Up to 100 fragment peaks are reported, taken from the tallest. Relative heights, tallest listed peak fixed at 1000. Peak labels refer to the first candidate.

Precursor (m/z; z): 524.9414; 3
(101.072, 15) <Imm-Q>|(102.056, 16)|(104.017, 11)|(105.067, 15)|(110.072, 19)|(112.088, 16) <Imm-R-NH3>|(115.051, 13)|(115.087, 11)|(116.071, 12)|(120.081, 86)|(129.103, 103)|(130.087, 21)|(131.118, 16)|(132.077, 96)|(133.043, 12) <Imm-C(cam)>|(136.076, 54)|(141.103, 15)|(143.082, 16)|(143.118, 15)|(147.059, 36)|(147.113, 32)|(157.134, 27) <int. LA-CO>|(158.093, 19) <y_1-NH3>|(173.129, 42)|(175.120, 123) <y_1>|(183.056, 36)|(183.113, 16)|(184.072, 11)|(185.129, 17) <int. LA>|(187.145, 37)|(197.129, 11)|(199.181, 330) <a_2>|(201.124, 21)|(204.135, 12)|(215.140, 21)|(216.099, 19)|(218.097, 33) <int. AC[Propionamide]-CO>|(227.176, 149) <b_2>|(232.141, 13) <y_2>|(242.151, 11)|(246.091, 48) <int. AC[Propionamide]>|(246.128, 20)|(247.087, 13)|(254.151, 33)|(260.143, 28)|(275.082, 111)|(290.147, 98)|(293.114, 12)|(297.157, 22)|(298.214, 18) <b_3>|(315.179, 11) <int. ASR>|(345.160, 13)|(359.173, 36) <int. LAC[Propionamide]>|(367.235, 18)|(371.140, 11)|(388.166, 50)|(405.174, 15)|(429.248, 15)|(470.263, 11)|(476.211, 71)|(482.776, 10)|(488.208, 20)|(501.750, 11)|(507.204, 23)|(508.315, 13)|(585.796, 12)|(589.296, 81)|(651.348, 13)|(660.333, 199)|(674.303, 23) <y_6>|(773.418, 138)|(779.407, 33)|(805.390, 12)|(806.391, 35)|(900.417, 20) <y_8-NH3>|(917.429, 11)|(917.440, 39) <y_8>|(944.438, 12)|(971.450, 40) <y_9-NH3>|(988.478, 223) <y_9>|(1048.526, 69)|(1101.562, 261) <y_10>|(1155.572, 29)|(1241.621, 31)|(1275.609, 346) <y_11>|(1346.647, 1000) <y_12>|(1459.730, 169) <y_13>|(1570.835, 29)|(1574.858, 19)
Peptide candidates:
* LLAC[Propionamide]IASRPGQC[Carbamidomethyl]GR (prob. 90%)
Mods: propionamide on C4 and carbamidomethylation on C12; Elemental formula: C64H113N23O19S2; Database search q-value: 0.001; Protein: Small ribosomal subunit protein eS8 (Rps8, P62242); Species: Mus musculus; Residues whose order the peaks leave open: S7-R8, P9-C12

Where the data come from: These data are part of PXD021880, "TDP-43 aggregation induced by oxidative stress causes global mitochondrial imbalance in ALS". The sample derives from Mus musculus. Enzymatic digestion was performed using trypsin. The mass spectrometer used for acquisition was Q Exactive HF. Note that fragments of known charge are reported as if singly charged.